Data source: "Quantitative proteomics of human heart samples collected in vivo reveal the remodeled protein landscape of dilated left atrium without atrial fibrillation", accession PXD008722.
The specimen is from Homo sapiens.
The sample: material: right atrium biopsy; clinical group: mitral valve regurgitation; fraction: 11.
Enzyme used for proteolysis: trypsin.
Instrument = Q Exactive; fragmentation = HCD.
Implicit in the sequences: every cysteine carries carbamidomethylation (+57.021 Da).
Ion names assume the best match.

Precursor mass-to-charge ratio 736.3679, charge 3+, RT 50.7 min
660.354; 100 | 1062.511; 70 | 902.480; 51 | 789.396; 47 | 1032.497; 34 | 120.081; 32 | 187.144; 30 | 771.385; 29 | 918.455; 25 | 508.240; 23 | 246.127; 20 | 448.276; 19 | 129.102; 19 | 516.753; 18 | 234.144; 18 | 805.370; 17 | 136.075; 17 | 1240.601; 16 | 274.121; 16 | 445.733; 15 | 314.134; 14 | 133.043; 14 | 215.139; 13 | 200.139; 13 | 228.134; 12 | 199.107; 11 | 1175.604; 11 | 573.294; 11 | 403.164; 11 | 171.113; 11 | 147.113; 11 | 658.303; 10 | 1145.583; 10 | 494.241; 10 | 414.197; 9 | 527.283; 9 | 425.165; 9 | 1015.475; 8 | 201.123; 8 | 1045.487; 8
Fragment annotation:
147.113: y1 +K
234.144: y2 +S
448.276: y4 +TI
660.354: y6 +PD
789.396: y7 +E
902.480: y8 +I
1062.511: y9 +C
1175.604: y10 +I
199.107: b2 +PT
658.303: b6
805.370: b7 +F
918.455: b8 +L
1032.497: b9 +N
516.753: b9++
1145.583: b10 +I
573.294: b10++
129.102: y1-H2O
771.385: y7-H2O
1045.487: y9-NH3
1015.475: b9-NH3
508.240: b9-NH3++
171.113: a2
187.144: internal-TI-CO
200.139: internal-LN-CO
201.123: internal-IS
215.139: internal-TI
228.134: internal-LN
246.127: internal-IC-CO
274.121: internal-IC
314.134: internal-PDT
403.164: internal-CIE
120.081: Imm-F
133.043: Imm-C(cam)
Peptide candidates:
1. PTSKEDFLNICIEPDTISK (confidence 0.99)
Chemical formula: C96H155N23O34S
Calculated mass: 2206.0828 Da
Precursor mass error: -0.4 ppm
Share of listed intensity explained: 90%
Cleavages seen: 12 of 18
Precursor neutral mass: 2206.082 Da
Specificity: one end was not made by the enzyme
Residues whose order the peaks leave open: P1-T2, S3-D6, P14-D15, T16-I17